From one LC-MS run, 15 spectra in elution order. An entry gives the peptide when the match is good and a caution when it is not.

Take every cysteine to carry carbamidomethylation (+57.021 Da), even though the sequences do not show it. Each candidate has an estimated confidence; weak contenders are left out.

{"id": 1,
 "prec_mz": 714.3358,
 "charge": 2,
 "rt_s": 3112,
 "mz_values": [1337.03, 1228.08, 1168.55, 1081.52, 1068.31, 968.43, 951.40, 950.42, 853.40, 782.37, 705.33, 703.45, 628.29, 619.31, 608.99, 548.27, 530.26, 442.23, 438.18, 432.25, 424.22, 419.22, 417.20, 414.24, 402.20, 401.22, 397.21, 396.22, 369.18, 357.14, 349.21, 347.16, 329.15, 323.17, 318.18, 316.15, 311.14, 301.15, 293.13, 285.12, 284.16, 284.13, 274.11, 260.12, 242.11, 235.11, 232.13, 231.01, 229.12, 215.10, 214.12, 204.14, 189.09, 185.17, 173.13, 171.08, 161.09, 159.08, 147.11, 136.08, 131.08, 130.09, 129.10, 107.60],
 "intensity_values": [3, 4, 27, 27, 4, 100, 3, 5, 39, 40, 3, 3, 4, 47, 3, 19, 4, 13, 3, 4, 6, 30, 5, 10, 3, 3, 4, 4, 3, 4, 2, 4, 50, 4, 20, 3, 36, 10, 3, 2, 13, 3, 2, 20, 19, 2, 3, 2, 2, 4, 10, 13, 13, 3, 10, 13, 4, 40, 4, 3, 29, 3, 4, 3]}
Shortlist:
  SATSIDAYAETNGK (confidence 99%)
Mods: none | Precursor error: -0.4 ppm | Matched intensity: 81% | Cleavages seen: 12 of 13
Annotation:
129.10: y1-H2O
130.09: y1-NH3
131.08: a2
136.08: Imm-Y
147.11: y1
159.08: b2
161.09: internal TS-CO
171.08: internal TS-H2O
189.09: internal TS
204.14: y2
229.12: internal ID
232.13: a3
235.11: internal AY
242.11: b3-H2O
260.12: b3
301.15: y3-NH3
316.15: internal SID
318.18: y3
329.15: b4-H2O
347.16: b4
401.22: y4-H2O
402.20: y4-NH3
417.20: internal TSID
419.22: y4
442.23: b5-H2O
530.26: y5-H2O
548.27: y5
619.31: y6
628.29: b7-H2O
705.33: p-H2O++
782.37: y7
853.40: y8
950.42: y9-H2O
951.40: y9-NH3
968.43: y9
1081.52: y10
1168.55: y11

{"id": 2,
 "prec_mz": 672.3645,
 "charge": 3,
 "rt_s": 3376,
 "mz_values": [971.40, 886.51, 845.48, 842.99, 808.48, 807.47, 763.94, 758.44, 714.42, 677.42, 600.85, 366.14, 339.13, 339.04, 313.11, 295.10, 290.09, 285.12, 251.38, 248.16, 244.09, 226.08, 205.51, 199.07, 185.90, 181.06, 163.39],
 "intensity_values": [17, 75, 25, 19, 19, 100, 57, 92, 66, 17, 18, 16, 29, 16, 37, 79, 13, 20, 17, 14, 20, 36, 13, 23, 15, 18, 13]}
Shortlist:
  ENSASVNLSNLKPGDKLTK (confidence 90%)
Mods: none | Precursor error: +1.1 ppm | Matched intensity: 60% | Cleavages seen: 8 of 18
Annotation:
226.08: b2-H2O
244.09: b2
248.16: y2
313.11: b3-H2O
600.85: y11++
714.42: y13++
758.44: y7
763.94: y14++
807.47: y15++
842.99: y16++
886.51: y17++

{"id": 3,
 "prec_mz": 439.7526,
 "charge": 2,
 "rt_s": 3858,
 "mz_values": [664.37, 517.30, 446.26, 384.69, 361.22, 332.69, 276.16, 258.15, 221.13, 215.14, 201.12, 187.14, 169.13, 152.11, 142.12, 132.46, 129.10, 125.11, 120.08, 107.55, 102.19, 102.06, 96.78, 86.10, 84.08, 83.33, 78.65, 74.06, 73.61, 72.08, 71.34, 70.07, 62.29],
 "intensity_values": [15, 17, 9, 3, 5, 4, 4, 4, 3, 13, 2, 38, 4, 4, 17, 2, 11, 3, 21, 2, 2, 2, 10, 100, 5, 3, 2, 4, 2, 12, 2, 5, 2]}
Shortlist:
  LTFAGIEK (confidence 99%)
Mods: none | Precursor error: -0.3 ppm | Matched intensity: 74% | Cleavages seen: 4 of 7
Annotation:
74.06: Imm-T
84.08: Imm-K-NH3
86.10: Imm-L/I
102.06: Imm-E
120.08: Imm-F
129.10: y1-H2O
187.14: a2
215.14: b2
258.15: y2-H2O
276.16: y2
332.69: y6++
446.26: y4
517.30: y5
664.37: y6

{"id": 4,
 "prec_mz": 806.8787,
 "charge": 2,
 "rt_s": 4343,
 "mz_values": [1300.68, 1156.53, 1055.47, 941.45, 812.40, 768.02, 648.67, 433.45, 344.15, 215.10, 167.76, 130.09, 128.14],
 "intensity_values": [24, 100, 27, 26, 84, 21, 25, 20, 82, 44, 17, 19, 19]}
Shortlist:
  VDEITNETMGQFTK (confidence 90%)
Mods: none | Precursor error: -1.4 ppm | Matched intensity: 75% | Cleavages seen: 6 of 13
Annotation:
130.09: y1-NH3
215.10: b2
344.15: b3
812.40: y7
941.45: y8
1055.47: y9
1156.53: y10

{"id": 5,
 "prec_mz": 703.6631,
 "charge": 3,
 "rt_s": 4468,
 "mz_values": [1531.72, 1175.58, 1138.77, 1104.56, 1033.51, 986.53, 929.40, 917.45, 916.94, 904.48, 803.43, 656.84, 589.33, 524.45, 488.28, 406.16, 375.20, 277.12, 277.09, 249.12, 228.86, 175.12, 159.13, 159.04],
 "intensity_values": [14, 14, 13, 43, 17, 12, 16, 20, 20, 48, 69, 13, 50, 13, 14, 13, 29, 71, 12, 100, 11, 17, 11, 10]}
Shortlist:
  FEELYDHAAETVDTIAER (confidence 99%)
Mods: none | Precursor error: -1.1 ppm | Matched intensity: 80% | Cleavages seen: 12 of 17
Annotation:
175.12: y1
249.12: a2
277.12: b2
375.20: y3
406.16: b3
488.28: y4
589.33: y5
656.84: y12++
803.43: y7
904.48: y8
916.94: y16++
1033.51: y9
1104.56: y10
1175.58: y11

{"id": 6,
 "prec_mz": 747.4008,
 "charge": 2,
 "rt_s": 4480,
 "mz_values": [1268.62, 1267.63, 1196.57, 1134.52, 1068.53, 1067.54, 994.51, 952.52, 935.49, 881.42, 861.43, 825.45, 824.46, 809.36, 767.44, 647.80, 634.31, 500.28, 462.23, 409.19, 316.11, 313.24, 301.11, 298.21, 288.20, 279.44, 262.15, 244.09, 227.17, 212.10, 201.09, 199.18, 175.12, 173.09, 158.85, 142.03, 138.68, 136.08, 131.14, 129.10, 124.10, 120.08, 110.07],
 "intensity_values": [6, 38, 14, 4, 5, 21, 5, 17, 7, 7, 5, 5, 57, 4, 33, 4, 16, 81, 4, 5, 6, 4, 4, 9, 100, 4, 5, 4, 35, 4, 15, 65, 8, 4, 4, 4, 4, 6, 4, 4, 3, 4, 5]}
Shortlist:
  IIAEDQGPGIPDIR (confidence 99%)
Mods: none | Precursor error: -1.0 ppm | Matched intensity: 84% | Cleavages seen: 9 of 13
Annotation:
173.09: internal AE-CO
175.12: y1
199.18: a2
201.09: internal AE
212.10: internal GPG
227.17: b2
244.09: internal DQ
288.20: y2
298.21: b3
301.11: internal DQG
316.11: internal AED
500.28: y4
634.31: y12++
767.44: y7
824.46: y8
935.49: y9-NH3
952.52: y9
994.51: b10
1067.54: y10
1196.57: y11
1267.63: y12

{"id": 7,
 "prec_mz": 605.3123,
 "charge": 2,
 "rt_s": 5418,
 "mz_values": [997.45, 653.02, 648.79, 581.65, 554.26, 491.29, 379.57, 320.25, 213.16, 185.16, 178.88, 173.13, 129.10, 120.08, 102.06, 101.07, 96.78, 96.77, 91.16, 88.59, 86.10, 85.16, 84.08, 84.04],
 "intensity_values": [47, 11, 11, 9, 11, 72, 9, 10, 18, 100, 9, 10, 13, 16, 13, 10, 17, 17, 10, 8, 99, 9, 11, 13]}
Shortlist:
  LVSLQDMFEK (confidence 60%)
Annotation:
84.04: Imm-E-H2O
84.08: Imm-K-NH3
86.10: Imm-L/I
101.07: Imm-Q
102.06: Imm-E
120.08: Imm-F
129.10: y1-H2O
185.16: a2
213.16: b2
554.26: y4
997.45: y8

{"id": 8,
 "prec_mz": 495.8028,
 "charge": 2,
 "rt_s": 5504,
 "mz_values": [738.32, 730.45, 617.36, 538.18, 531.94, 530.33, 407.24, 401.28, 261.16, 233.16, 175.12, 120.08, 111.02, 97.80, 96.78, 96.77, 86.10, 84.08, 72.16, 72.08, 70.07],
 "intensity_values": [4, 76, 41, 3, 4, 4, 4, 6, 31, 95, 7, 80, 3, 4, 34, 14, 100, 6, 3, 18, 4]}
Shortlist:
  FIISELIR (confidence 99%)
Mods: none | Precursor error: +0.1 ppm | Matched intensity: 81% | Cleavages seen: 5 of 7
Annotation:
86.10: Imm-L/I
120.08: Imm-F
175.12: y1
233.16: a2
261.16: b2
401.28: y3
530.33: y4
617.36: y5
730.45: y6

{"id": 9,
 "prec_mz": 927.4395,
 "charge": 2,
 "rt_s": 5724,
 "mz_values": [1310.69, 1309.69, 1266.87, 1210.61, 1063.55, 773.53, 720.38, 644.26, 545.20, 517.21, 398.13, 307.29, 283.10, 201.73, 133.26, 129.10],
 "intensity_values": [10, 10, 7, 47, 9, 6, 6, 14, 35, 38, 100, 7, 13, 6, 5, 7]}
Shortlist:
  [Gln->pyro-Glu]-QGNDFVFDNSPDFLKK (confidence 90%)
Mods: cyclisation to pyroglutamate on the N-terminus | Precursor error: +0.7 ppm | Matched intensity: 79% | Cleavages seen: 4 of 15
Annotation:
129.10: y1-H2O
283.10: b3
398.13: b4
517.21: a5
545.20: b5
644.26: b6
1210.61: y10

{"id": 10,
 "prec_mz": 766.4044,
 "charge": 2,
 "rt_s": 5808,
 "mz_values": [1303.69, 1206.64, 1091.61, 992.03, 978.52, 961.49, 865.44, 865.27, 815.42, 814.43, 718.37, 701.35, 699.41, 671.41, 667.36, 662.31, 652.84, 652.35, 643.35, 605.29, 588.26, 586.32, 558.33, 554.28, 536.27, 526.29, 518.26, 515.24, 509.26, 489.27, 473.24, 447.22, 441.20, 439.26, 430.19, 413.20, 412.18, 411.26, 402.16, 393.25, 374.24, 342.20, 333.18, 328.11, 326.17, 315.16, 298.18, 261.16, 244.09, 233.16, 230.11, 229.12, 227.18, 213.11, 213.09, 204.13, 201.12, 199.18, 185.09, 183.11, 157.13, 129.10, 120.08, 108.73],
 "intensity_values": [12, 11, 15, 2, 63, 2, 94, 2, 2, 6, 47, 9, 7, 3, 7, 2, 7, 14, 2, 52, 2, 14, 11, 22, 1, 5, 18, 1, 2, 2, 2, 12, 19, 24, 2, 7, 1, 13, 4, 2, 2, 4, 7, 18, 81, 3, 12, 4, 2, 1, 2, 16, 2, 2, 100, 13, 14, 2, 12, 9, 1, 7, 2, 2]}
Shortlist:
  IDPDILFISANEGK (confidence 99%)
Mods: none | Precursor error: +0.8 ppm | Matched intensity: 92% | Cleavages seen: 11 of 13
Annotation:
120.08: Imm-F
129.10: y1-H2O
185.09: internal DP-CO
199.18: internal IL-CO
201.12: a2
204.13: y2
213.09: internal DP
227.18: internal IL
229.12: b2
233.16: internal LF-CO
244.09: internal NE
261.16: internal LF
298.18: a3
315.16: y3-H2O
326.17: b3
328.11: internal DPD
333.18: y3
342.20: internal DIL
374.24: internal ILF
402.16: internal SANE
413.20: a4
430.19: y4-NH3
439.26: internal PDIL
441.20: b4
447.22: y4
489.27: internal DILF
518.26: y5
526.29: a5
536.27: b5-H2O
554.28: b5
586.32: internal PDILF
588.26: y6-NH3
605.29: y6
643.35: y12-H2O++
652.35: y12++
667.36: b6
699.41: internal PDILFI
701.35: y7-NH3
718.37: y7
814.43: b7
865.44: y8
961.49: y9-NH3
978.52: y9
1091.61: y10
1206.64: y11
1303.69: y12

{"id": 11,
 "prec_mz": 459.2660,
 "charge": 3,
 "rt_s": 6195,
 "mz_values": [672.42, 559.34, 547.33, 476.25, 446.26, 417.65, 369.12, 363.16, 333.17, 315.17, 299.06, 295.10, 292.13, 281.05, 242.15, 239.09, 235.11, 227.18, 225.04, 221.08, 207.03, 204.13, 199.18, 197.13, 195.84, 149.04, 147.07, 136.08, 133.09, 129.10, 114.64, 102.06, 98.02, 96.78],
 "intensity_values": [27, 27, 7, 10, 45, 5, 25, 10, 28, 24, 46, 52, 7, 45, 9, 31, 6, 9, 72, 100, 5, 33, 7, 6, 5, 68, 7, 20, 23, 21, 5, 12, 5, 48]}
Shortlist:
  LGAYAVELLLEGK (confidence 99%)
Mods: none | Precursor error: +0.2 ppm | Matched intensity: 32% | Cleavages seen: 7 of 12
Annotation:
102.06: Imm-E
129.10: y1-H2O
136.08: Imm-Y
204.13: y2
242.15: b3
292.13: internal GAY
315.17: y3-H2O
333.17: y3
363.16: internal GAYA
446.26: y4
476.25: b5
559.34: y5
672.42: y6

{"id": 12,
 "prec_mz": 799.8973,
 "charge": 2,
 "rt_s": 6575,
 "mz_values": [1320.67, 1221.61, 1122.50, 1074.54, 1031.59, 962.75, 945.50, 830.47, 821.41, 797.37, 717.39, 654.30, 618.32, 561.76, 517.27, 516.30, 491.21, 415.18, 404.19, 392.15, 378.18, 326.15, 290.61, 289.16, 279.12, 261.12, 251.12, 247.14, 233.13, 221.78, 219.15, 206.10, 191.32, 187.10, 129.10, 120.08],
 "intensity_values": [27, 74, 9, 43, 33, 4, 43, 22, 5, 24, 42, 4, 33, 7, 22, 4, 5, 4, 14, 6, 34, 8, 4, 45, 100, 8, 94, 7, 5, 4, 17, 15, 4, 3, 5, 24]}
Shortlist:
  MFVFEDIVTLDNR (confidence 99%)
Mods: none | Precursor error: -0.6 ppm | Matched intensity: 82% | Cleavages seen: 10 of 12
Annotation:
120.08: Imm-F
219.15: internal FV-CO
247.14: internal FV
251.12: a2
279.12: b2
289.16: y2
378.18: b3
392.15: internal FED
404.19: y3
491.21: internal VFED
517.27: y4
618.32: y5
654.30: b5
717.39: y6
830.47: y7
945.50: y8
1074.54: y9
1221.61: y10
1320.67: y11

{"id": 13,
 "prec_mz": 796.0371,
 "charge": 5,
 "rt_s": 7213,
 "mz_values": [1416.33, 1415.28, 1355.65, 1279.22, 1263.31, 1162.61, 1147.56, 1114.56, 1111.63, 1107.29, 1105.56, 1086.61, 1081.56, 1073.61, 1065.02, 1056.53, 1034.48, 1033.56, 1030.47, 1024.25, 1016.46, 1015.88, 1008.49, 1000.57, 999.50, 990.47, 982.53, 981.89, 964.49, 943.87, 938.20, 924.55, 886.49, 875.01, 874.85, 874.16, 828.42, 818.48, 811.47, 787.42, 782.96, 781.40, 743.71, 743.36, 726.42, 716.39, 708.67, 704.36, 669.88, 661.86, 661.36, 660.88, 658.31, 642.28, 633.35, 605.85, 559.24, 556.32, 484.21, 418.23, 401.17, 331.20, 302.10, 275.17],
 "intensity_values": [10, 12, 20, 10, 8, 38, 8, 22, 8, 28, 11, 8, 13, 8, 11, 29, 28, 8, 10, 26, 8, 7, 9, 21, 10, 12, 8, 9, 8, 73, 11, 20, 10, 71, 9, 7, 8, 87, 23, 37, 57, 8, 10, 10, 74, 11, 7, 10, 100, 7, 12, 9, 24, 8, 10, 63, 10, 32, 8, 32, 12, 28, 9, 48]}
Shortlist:
  VGEDTGVTFAGIPLGHEFTSLVLALLQVSGRPPKVDQK (confidence 90%)
Mods: none | Precursor error: +0.5 ppm | Matched intensity: 65% | Cleavages seen: 18 of 37
Annotation:
275.17: y2
302.10: internal GED
401.17: b4
484.21: b5-H2O
556.32: y10++
559.24: b6
605.85: y11++
658.31: b7
660.88: y12-H2O++
661.36: y12-NH3++
669.88: y12++
726.42: y13++
782.96: y14++
811.47: y7
818.48: y15++
875.01: y16++
924.55: y17++
943.87: y26+++
1000.57: y28+++
1008.49: b20++
1016.46: b11-H2O
1024.25: y29+++
1034.48: b11
1065.02: b21++
1105.56: b22-H2O++
1111.63: y10
1114.56: b22++
1147.56: b12
Probably mixed in: IDIVNWSSDPVEFVANALSPSK, 3+, precursor 796.74. Ions: y3 331.20, y4 418.23, y7 716.39, b7 828.42, y9 886.49, y10 1033.56, y11 1162.61, b12 1355.65

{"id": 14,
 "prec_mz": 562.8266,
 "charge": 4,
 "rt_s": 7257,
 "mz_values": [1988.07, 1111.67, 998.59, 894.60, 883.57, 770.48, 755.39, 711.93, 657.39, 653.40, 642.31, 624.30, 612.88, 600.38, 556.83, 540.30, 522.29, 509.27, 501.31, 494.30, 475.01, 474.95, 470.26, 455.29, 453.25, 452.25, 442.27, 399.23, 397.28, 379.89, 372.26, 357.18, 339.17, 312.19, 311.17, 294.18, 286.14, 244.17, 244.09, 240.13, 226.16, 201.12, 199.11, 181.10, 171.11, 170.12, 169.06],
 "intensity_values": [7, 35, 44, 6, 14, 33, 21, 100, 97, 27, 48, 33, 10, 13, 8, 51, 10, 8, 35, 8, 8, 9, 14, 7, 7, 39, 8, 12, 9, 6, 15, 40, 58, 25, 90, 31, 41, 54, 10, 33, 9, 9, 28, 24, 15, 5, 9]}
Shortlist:
  EGGILGDLAPTLLDLLGVEKPK (confidence 99%)
Mods: none | Precursor error: +2.1 ppm | Matched intensity: 81% | Cleavages seen: 16 of 21
Annotation:
169.06: b2-H2O
171.11: internal GI
181.10: internal PT-H2O
199.11: internal PT
226.16: y2-H2O
244.09: b3
244.17: y2
286.14: internal LGD
294.18: internal PTL-H2O
312.19: internal PTL
339.17: b4-H2O
357.18: b4
372.26: y3
399.23: internal ILGD
452.25: b5-H2O
455.29: internal LLDL
470.26: b5
474.95: y13+++
501.31: y4
509.27: b6-H2O
540.30: internal PTLLD
600.38: y5
612.88: y11++
624.30: b7-H2O
642.31: b7
657.39: y6
711.93: y13++
755.39: b8
770.48: y7
883.57: y8
998.59: y9
1111.67: y10
1988.07: b20-NH3

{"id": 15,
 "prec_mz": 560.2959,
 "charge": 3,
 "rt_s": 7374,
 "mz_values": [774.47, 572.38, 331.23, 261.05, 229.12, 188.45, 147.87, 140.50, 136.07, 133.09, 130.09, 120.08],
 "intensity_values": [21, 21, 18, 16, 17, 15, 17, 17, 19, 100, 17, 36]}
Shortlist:
  ETLDAFIDAMIQIAK (confidence 60%)
Annotation:
120.08: Imm-F
130.09: y1-NH3
331.23: y3
572.38: y5
774.47: y7

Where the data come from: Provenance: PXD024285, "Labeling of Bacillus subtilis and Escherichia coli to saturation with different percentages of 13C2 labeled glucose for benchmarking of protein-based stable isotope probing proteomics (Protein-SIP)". Organisms in this study: Escherichia coli and Bacillus subtilis subsp. subtilis 6051-HGW. Recorded for this sample: strain: ATCC 6051; material: cells; medium: Bacillus minimal medium with glucose; treatment: glucose-2-13C labeling; dose: 0% 13C2 glucose (natural abundance). Peptides were generated by digestion with trypsin. Recorded with HCD fragmentation (instrument: Q Exactive Plus).